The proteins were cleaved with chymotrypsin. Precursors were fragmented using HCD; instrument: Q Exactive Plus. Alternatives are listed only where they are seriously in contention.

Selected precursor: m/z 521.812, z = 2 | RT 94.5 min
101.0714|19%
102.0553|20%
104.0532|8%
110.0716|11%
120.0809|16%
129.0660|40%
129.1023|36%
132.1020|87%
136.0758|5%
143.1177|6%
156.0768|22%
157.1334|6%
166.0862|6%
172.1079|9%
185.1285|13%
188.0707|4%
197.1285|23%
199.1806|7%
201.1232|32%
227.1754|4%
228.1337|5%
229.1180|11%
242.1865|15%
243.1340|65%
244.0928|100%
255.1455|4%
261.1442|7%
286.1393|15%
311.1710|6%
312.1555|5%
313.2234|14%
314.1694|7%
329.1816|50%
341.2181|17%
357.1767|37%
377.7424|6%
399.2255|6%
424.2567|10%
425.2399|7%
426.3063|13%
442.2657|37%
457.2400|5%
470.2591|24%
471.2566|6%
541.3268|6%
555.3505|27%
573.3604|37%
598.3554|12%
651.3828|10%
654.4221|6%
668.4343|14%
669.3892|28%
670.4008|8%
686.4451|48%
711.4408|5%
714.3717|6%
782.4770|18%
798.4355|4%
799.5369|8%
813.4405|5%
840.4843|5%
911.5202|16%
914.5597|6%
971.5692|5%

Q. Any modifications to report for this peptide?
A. No modifications to list.

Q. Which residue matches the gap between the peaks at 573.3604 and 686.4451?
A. Peak-to-peak difference 113.0847; matches leucine or isoleucine (L/I), residue mass 113.0841.

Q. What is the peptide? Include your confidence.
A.
  AGDIIKALEL (prob. 99%)

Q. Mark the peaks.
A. 101.07 [a(2)], 102.06 [immonium E], 129.07 [b(2)], 132.10 [y(1)], 157.13 [AL-CO internal], 185.13 [AL internal], 199.18 [II-CO internal], 201.12 [DI-CO internal], 227.18 [II internal], 229.12 [DI internal], 242.19 [IK internal], 243.13 [y(2)-H2O], 244.09 [b(3)], 261.14 [y(2)], 286.14 [GDI internal], 313.22 [IKA internal], 314.17 [ALE internal], 329.18 [a(4)], 357.18 [b(4)], 399.23 [GDII internal], 426.31 [IIKA internal], 442.27 [a(5)], 470.26 [b(5)], 555.35 [y(5)-H2O], 573.36 [y(5)], 598.36 [b(6)], 651.38 [b(7)-H2O], 668.43 [y(6)-H2O], 669.39 [b(7)], 686.45 [y(6)], 782.48 [b(8)], 911.52 [b(9)], 914.56 [y(8)], 971.57 [y(9)]

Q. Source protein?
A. Probable ATP-dependent RNA helicase DDX46 (DDX46, Q7L014), residues 731 to 740.

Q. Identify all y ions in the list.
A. y1, y2, y5, y6, y8 and y9.

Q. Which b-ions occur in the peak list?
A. b2, b3, b4, b5, b6, b7, b8 and b9.

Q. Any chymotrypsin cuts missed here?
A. The missed-cleavage count is 1, with no cut after L8.